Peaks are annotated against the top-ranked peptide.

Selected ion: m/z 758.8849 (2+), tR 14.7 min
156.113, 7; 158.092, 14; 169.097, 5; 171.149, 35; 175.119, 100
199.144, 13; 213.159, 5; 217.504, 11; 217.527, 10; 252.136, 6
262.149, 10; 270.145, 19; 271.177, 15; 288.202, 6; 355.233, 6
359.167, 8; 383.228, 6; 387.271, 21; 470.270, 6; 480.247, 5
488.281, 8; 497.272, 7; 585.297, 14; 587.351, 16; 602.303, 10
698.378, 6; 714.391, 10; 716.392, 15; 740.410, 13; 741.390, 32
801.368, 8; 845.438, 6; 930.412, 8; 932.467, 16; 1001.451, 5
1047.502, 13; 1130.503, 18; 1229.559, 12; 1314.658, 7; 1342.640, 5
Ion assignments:
| m/z | ion |
|---|---|
| 175.119 | y_1+ +R |
| 288.202 | y_2+ +I |
| 387.271 | y_3+ +V |
| 587.351 | y_5+ +AE |
| 716.392 | y_6+ +E |
| 845.438 | y_7+ +E |
| 932.467 | y_8+ +S |
| 1047.502 | y_9+ +D |
| 602.303 | y_10++ +R |
| 199.144 | b_2+ +VV |
| 470.270 | b_4+ +DR |
| 585.297 | b_5+ +D |
| 801.368 | b_7+ +SE |
| 930.412 | b_8+ +E |
| 1001.451 | b_9+ +A |
| 1130.503 | b_10+ +E |
| 1229.559 | b_11+ +V |
| 1342.640 | b_12+ +I |
| 158.092 | y_1-NH3+ |
| 271.177 | y_2-NH3+ |
| 698.378 | y_6-H2O+ |
| 171.149 | a_2+ |
| 1314.658 | a_12+ |
| 213.159 | internal VI |
| 359.167 | internal RDS |
Top hit: VVDRDSEEAEVIR [near certain]
Mods: none | Molecular formula: C62H105N19O25 | Monoisotopic mass: 1515.7529 Da | Backbone bonds with an ion: 11 of 12 | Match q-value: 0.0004 | Source protein: Poly [ADP-ribose] polymerase 1 (Parp1, P11103) | Taxon: Mus musculus | Measured neutral mass: 1515.755 Da | Residues whose order the peaks leave open: none

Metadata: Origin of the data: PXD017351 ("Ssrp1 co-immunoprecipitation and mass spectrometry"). Sample: Mus musculus. Sample details: strain: E14 embryonic stem cells; material: cells; treatment: bait: 3HA-Ssrp1; extract: anti-HA immunoprecipitation. Digested with trypsin. Measured on Q Exactive (HCD).